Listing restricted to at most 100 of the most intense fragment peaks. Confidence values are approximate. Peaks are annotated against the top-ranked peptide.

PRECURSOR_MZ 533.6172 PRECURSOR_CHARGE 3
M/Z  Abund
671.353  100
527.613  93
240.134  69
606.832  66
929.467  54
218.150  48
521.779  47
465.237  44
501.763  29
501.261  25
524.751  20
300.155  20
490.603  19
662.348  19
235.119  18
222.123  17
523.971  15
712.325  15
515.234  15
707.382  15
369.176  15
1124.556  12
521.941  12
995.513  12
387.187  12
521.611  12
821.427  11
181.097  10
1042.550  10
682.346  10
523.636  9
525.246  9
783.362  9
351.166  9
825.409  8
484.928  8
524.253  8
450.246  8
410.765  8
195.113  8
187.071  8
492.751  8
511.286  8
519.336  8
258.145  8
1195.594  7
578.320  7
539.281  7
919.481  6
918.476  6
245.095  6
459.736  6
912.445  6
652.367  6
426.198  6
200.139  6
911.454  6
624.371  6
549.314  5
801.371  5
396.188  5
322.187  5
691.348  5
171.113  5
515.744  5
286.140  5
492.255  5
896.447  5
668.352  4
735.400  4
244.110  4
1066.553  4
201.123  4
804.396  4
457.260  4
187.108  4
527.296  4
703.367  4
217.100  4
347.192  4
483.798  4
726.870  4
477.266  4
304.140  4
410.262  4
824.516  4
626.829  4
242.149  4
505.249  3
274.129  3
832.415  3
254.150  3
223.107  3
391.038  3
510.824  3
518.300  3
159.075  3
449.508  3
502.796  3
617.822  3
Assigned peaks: internal-EG-CO at 159.08, internal-GI at 171.11, internal-EG at 187.07, y(2)-H2O at 200.14, y(2)-NH3 at 201.12, y(2) at 218.15, b(2)-H2O at 240.13, b(2) at 258.15, internal-EGI at 300.16, y(3) at 347.19, b(3)-H2O at 369.18, b(3) at 387.19, b(4)-H2O at 426.20, y(8)++ at 465.24, y(13)+++ at 490.60, y(9)++ at 521.78, precursor-H2O+++ at 527.61, b(5)-H2O at 539.28, y(10)++ at 578.32, y(11)++ at 606.83, b(11)-H2O++ at 617.82, b(11)++ at 626.83, b(6)-H2O at 652.37, y(12)-H2O++ at 662.35, y(12)++ at 671.35, b(12)-H2O++ at 682.35, b(12)++ at 691.35, y(6) at 703.37, internal-PERAEE at 712.33, b(13)++ at 726.87, y(13)++ at 735.40, y(7) at 832.42, y(8)-H2O at 911.45, y(8)-NH3 at 912.45, y(8) at 929.47, y(9) at 1042.55
Top hit: EKEGILPERAEEAK (99%)
Chemical formula: C68H115N19O25; Calculated monoisotopic mass: 1597.8312 Da; Mass error: -0.9 ppm; Explained intensity: 60%; From protein: Alpha-endosulfine (ENSA, O43768); Location: 23-36; Taxon: Homo sapiens; Measured neutral mass: 1597.830 Da; Order not fixed by the main ion series: R9-E11

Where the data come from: The sample is from Homo sapiens. Data were acquired on peptides that had not been treated with a protease. Recorded with HCD fragmentation (instrument: Q Exactive).